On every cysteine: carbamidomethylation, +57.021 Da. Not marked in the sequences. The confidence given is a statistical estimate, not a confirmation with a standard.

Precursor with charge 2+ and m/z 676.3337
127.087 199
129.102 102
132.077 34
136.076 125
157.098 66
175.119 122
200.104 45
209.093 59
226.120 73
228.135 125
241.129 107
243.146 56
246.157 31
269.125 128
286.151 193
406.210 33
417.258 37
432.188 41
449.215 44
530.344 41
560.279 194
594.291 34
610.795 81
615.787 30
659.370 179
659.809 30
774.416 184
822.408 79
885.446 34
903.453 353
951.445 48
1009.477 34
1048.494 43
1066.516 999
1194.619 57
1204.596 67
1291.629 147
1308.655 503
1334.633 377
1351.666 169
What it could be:
1) NK(+43.01)YEDEINKR, probability 0.55
2) (+43.01)-NKYEDEINKR, probability 0.25
The fragments leave the site open.
Matched peaks (best match):
| m/z | ion |
|---|---|
| 136.076 | imm Y |
| 175.119 | y1 |
| 228.135 | internal-IN |
| 243.146 | internal-NK |
| 269.125 | b2-NH3 |
| 286.151 | b2 |
| 417.258 | y3 |
| 432.188 | b3-NH3 |
| 449.215 | b3 |
| 530.344 | y4 |
| 610.795 | y9-NH3++ |
| 774.416 | y6 |
| 885.446 | y7-H2O |
| 903.453 | y7 |
| 1066.516 | y8 |
| 1351.666 | precursor |

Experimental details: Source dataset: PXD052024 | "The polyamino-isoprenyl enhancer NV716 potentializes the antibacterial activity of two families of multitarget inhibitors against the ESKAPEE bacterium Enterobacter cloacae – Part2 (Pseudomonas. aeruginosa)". This sample is of Pseudomonas aeruginosa BWHPSA046 origin. Protein digestion was performed with trypsin. Instrument = Q Exactive Plus. Multiply charged fragments may be listed at their singly charged m/z, since the data were charge-deconvoluted.